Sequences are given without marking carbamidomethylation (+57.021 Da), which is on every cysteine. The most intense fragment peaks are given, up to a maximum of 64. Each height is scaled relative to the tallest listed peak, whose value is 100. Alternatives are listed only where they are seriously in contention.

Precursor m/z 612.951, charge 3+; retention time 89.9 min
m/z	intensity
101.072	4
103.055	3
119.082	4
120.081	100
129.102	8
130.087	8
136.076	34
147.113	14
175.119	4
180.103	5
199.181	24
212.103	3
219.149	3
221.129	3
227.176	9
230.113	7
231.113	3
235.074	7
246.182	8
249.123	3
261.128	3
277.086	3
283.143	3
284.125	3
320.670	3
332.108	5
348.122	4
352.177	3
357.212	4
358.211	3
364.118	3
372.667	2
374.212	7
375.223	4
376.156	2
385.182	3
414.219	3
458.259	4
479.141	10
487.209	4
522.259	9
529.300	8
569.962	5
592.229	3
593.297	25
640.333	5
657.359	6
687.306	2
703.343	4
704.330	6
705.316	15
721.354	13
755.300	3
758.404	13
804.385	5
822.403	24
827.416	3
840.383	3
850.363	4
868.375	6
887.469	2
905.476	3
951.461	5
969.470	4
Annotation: 147.113: y1, 246.182: y2, 375.223: y3, 522.259: y4, 593.297: y5, 721.354: y6, 822.403: y7, 969.470: y8, 227.176: b2, 374.212: b3, 705.316: b6, 868.375: b7, 129.102: y1-H2O, 130.087: y1-NH3, 357.212: y3-H2O, 458.259: y4-CH4SO, 529.300: y5-CH4SO, 657.359: y6-CH4SO, 703.343: y6-H2O, 704.330: y6-NH3, 352.177: y6-H2O^2, 758.404: y7-CH4SO, 804.385: y7-H2O, 905.476: y8-CH4SO, 951.461: y8-H2O, 687.306: b6-H2O, 850.363: b7-H2O, 199.181: a2, 840.383: a7, 212.103: internal TQ-H2O, 221.129: internal FT-CO, 230.113: internal TQ, 231.113: internal FT-H2O, 235.074: internal M[Oxidation]S, 249.123: internal FT, 261.128: internal LM[Oxidation], 277.086: internal M[Oxidation]E, 332.108: internal SED, 348.122: internal AM[Oxidation]E, 364.118: internal M[Oxidation]SE, 376.156: internal M[Oxidation]EV, 479.141: internal M[Oxidation]SED, 101.072: imm. Q, 120.081: imm. F, 136.076: imm. Y
Shortlist:
  LLM[Oxidation]SEDYFTQAM[Oxidation]EVK 99%
Modifications: oxidation on M3 and oxidation on M12 | Molecular formula: C80H125N17O28S2 | Explained intensity: 87% | Bonds covered: 11 of 14 | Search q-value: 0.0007 | Protein: Leucine-rich PPR motif-containing protein, mitochondrial (LRPPRC, P42704) | Residues: 1076-1090

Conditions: Taxon: Homo sapiens. Experimental condition: material: induced regulatory CD4+ T cells; treatment: UV crosslinking; extract: oligo-dT RNA interactome capture eluate, RNase treated. Digestion of the proteins employed trypsin. Spectra from Q Exactive HF, fragmentation method HCD.